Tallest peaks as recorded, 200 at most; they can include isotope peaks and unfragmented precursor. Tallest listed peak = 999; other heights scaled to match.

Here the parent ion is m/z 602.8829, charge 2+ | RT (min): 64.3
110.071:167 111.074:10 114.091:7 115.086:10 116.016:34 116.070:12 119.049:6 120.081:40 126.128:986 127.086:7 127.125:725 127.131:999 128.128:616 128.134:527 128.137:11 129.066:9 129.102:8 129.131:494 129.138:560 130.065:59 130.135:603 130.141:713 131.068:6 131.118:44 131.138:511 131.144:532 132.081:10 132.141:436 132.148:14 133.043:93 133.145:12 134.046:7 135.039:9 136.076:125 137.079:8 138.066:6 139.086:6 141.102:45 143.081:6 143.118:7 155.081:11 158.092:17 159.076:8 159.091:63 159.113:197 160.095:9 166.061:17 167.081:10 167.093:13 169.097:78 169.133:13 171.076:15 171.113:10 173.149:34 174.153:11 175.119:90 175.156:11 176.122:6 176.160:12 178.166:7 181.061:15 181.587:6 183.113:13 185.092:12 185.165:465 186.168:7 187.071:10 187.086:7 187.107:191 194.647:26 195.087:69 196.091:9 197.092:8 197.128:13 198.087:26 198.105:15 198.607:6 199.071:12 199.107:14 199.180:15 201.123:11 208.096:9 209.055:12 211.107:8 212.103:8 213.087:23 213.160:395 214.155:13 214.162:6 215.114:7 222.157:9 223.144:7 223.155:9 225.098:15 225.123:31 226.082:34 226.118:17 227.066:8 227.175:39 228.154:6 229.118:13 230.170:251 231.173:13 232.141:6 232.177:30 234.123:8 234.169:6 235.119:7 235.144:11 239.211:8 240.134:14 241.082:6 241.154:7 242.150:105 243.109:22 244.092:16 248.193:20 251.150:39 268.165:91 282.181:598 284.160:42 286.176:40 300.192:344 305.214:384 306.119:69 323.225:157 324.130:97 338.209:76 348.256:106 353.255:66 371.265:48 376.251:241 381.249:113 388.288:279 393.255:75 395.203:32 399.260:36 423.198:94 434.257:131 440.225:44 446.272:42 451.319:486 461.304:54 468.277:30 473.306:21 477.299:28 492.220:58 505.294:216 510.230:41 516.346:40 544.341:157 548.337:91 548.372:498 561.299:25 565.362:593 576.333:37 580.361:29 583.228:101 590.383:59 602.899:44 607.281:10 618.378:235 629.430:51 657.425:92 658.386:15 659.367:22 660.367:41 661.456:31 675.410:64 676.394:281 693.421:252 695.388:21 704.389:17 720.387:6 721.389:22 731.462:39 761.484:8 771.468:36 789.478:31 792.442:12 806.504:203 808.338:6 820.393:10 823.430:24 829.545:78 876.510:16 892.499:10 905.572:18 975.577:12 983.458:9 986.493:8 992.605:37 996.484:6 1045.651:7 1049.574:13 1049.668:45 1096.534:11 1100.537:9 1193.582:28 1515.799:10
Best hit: LVSVLQNK[TMTpro]
Conf.: 99%
Elemental formula: C48[13C]7H98N12[15N]2O15 | Mass error: +0.1 ppm | Matched intensity: 65% | Backbone bonds with an ion: 6 of 7 | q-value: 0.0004 | Protein match: Alanine--tRNA ligase, cytoplasmic (Aars1, Q8BGQ7) | Measured neutral mass: 1203.751 Da | Stretches of unproven order: L1-V2
What each peak is:
tag reporter 126.128
tag reporter 127.125
tag reporter 127.131
tag reporter 128.128
tag reporter 128.134
tag reporter 128.137
tag reporter 129.131
tag reporter 129.138
tag reporter 130.135
tag reporter 130.141
tag reporter 131.138
tag reporter 131.144
tag reporter 132.141
tag reporter 132.148
tag reporter 133.145
a2 185.165
a2 M+1 186.168
b2 213.160
b2 M+1 214.162
internal VSV-H2O 268.165
b3-H2O 282.181
internal VSV 286.176
b3 300.192
cleaved tag 305.214
a4 371.265
b4-H2O 381.249
b4 399.260
y1 451.319
y2-NH3 548.337
y2 565.362
y3-H2O 675.410
y3-NH3 676.394
y3 693.421
y4-NH3 789.478
y4 806.504
y5 905.572
y6-NH3 975.577
y6 992.605

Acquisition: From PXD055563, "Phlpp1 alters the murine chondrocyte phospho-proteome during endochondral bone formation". The sample comes from Mus musculus. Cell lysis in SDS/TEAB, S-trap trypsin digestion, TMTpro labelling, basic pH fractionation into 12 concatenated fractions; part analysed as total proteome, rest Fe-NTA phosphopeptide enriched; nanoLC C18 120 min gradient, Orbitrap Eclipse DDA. The sample: material: chondrocytes; extract: total protein (unenriched); fraction: 01. Digestion was done with trypsin.